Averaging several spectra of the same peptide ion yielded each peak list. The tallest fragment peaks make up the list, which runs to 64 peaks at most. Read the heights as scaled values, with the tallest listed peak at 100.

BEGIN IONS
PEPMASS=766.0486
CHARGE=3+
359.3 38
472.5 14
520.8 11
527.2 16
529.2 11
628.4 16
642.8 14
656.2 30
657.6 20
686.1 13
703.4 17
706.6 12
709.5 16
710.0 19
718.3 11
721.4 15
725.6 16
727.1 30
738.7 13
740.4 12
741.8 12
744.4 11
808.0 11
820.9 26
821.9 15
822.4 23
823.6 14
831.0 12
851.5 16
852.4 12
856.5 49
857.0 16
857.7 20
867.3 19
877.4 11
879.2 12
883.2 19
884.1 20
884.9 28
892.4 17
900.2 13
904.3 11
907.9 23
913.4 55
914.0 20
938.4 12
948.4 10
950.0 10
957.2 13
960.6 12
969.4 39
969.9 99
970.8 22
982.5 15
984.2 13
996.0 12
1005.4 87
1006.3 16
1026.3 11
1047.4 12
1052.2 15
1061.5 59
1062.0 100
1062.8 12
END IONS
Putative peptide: IDDVAAAAGTVGYELM[Oxidation]C[Carbamidomethyl]ALALR
Confidence in the match: strong, 90%
Next best: none found
Modified residues: oxidation on M16 and carbamidomethylation on C17
Share of listed intensity explained: 40%
Source protein: Alanine racemase, catabolic (dadX, P29012)
Organism: Escherichia coli
Annotated peaks: 359.3 (y3 +ALR), 703.4 (y6 +C[Carbamidomethyl]AL), 706.6 (y12²⁺), 820.9 (y15²⁺ +AGT), 856.5 (y16²⁺ +A), 656.2 (b7), 727.1 (b8 +A), 877.4 (b17²⁺), 913.4 (b18²⁺ +A), 969.9 (b19²⁺ +L), 1005.4 (b20²⁺ +A), 1062.0 (b21²⁺ +L)

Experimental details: Sample source (organism): Escherichia coli. MS2 fragmentation method: CID. Fragment m/z values are accurate only to about 0.5.